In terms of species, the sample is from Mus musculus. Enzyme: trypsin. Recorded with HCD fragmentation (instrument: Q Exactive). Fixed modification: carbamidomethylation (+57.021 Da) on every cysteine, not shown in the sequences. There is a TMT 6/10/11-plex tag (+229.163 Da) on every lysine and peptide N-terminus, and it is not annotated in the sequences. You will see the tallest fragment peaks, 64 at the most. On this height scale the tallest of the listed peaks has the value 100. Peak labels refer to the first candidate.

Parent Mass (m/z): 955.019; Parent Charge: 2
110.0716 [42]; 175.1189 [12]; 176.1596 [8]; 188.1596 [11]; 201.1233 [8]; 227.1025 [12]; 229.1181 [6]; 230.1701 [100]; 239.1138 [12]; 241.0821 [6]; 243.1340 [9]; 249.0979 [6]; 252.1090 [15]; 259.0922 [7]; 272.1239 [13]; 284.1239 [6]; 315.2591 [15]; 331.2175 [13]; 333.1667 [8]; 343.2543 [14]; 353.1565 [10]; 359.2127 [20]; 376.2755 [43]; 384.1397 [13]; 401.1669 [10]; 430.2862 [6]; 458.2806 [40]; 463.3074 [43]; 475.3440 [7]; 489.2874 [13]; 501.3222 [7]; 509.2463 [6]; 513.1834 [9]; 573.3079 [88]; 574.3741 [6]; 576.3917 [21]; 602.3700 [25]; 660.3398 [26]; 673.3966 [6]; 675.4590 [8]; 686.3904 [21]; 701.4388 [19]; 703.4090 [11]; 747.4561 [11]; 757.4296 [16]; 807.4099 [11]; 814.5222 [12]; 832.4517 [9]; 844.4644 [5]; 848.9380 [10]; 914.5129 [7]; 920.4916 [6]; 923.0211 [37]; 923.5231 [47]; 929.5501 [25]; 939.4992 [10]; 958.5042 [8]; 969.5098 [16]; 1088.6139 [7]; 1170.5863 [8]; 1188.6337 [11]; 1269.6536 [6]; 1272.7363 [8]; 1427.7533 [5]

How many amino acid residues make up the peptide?
Length: 13 residues.

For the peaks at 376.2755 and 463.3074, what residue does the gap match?
Difference 87.0319, in line with serine (S) (residue mass 87.0320).

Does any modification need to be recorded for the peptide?
Yes. Modification list: oxidation on M8.

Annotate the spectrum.
- y1 +K, 376.2755
- y2 +S, 463.3074
- y3 +I, 576.3917
- y4 +V, 675.4590
- b1 +I, 343.2543
- b2 +D, 458.2806
- b3 +D, 573.3079
- b4 +L, 686.3904
- b5 +A, 757.4296
- b6 +S, 844.4644
- b7 +N, 958.5042
- y8-64, 1088.6139
- y10-64, 1272.7363
- b9-64, 1170.5863
- b10-64, 1269.6536
- a1, 315.2591
- a2, 430.2862
- precursor-64(2+), 923.0211
- whole tag, 230.1701
- precursor-64(2+)+i, 923.5231

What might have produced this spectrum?
IDDLASNM[Oxidation]EVISK (very high)

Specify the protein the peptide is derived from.
Myosin-1 (Myh1, Q5SX40), residues 1235 to 1247.

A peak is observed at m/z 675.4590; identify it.
Ion y4 is the peak at m/z 675.4590: the last 4 residues (VISK), charge 1+.